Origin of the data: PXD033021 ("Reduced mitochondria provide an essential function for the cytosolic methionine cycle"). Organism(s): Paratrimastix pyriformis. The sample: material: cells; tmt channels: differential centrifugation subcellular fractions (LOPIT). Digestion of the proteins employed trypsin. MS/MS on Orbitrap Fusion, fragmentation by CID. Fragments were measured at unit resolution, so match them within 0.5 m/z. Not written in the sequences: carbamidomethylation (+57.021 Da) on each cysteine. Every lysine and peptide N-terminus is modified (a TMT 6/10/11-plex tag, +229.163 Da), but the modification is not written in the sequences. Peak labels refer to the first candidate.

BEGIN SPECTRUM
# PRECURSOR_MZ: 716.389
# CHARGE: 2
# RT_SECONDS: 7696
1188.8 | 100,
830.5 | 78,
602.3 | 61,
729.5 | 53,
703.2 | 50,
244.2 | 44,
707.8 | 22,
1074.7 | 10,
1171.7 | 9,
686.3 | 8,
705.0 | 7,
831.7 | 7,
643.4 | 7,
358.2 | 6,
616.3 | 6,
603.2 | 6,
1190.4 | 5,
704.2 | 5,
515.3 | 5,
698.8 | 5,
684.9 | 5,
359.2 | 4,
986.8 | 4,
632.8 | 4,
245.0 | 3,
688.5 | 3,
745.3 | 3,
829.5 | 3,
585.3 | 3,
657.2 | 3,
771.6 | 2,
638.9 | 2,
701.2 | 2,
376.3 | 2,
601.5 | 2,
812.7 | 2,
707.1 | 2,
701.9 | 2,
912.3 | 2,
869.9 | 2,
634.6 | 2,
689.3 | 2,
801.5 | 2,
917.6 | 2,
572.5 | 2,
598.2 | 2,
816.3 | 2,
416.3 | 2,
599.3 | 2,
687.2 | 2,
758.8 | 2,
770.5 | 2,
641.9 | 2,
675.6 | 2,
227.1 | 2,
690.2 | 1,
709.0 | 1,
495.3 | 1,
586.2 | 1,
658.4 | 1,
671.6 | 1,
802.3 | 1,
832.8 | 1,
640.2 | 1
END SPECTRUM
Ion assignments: 244.2 (y2 +PQ), 358.2 (y3 +N), 602.3 (y5 +PF), 703.2 (y6 +T), 515.3 (b3 +GDI), 616.3 (b4 +T), 729.5 (b5 +I), 830.5 (b6 +T), 1074.7 (b8 +PF), 1188.8 (b9 +N), 585.3 (y5-NH3), 686.3 (y6-NH3), 1171.7 (b9-NH3), 603.2 (y5 iso1), 687.2 (y6-NH3 iso1), 704.2 (y6 iso1), 831.7 (b6 iso1)
Sequence: GDITITPFNPQ
Certainty: confident
Mods: only the fixed ones | Backbone bonds with an ion: 6 of 10 | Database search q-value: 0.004 | Source protein: dCTP deaminase (PAPYR_8186, A0ABQ8UFS3) | Location: 54-64 | Species: Paratrimastix pyriformis | Precursor neutral mass: 1430.763 Da | Peptide ends: one end was not made by the enzyme | Residues whose order the peaks leave open: G1-I3, P7-F8, P10-Q11